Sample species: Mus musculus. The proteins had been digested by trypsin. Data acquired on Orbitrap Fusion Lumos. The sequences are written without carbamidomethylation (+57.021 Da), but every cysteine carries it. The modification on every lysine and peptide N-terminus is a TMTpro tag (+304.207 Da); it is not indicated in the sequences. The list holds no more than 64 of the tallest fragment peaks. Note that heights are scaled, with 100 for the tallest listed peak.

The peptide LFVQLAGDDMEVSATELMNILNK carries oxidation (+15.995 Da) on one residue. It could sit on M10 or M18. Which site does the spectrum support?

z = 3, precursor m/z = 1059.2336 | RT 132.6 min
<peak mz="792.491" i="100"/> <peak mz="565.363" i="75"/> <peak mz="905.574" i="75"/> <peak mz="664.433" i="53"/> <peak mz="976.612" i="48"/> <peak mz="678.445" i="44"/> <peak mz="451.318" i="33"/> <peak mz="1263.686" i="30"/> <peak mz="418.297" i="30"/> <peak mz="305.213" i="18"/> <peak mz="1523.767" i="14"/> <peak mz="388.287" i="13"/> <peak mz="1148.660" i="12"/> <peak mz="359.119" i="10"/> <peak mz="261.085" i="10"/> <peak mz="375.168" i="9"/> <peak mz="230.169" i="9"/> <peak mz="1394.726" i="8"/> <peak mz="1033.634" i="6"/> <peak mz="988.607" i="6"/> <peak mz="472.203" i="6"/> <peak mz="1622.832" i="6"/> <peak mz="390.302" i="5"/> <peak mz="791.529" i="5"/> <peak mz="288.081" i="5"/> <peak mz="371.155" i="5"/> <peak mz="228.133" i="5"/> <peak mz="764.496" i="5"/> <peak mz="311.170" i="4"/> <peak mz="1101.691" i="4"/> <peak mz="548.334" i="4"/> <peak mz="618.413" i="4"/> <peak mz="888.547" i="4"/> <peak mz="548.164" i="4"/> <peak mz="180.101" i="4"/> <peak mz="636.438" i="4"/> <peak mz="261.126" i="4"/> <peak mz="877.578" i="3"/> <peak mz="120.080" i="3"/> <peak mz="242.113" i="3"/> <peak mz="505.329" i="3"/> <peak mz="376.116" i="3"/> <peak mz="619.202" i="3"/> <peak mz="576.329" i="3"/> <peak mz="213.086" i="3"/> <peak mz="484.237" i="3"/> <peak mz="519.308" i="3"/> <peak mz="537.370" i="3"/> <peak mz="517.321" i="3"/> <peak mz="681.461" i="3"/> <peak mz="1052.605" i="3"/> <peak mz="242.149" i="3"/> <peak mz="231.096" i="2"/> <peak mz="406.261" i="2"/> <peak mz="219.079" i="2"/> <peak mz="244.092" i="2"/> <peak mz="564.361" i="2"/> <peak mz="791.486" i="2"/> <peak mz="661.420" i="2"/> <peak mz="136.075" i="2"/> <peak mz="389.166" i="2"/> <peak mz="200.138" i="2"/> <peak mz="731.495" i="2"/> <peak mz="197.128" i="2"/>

Answer: M18 (LFVQLAGDDMEVSATELM[+15.9949]NILNK). Supporting ion data: b(10) at 1394.726, b(11) at 1523.767 and b(12) at 1622.832. Fit: M18, not M10.

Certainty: 99%
Fragment ions:
- Imm-F, 120.08
- int. VQ-CO, 200.14
- int. TE-H2O, 213.09
- int. VQ, 228.13
- int. TE, 231.10
- int. QL, 242.15
- int. AGD, 244.09
- int. LM[+15.9949], 261.13
- int. GDD, 288.08
- whole tag, 305.21
- int. AGDD, 359.12
- int. LM[+15.9949]N, 375.17
- int. DME, 376.12
- int. SATE, 389.17
- a(1), 390.30
- b(1), 418.30
- y(1), 451.32
- a(2), 537.37
- y(2)-NH3, 548.33
- b(2), 565.36
- a(3), 636.44
- y(3)-NH3, 661.42
- b(3), 664.43
- y(3), 678.45
- a(4), 764.50
- y(4), 791.53
- b(4), 792.49
- a(5), 877.58
- b(5)-NH3, 888.55
- b(5), 905.57
- b(6), 976.61
- y(6)-CH4SO, 988.61
- b(7), 1033.63
- y(6), 1052.61
- y(7)-CH4SO, 1101.69
- b(8), 1148.66
- b(9), 1263.69
- b(10), 1394.73
- b(11), 1523.77
- b(12), 1622.83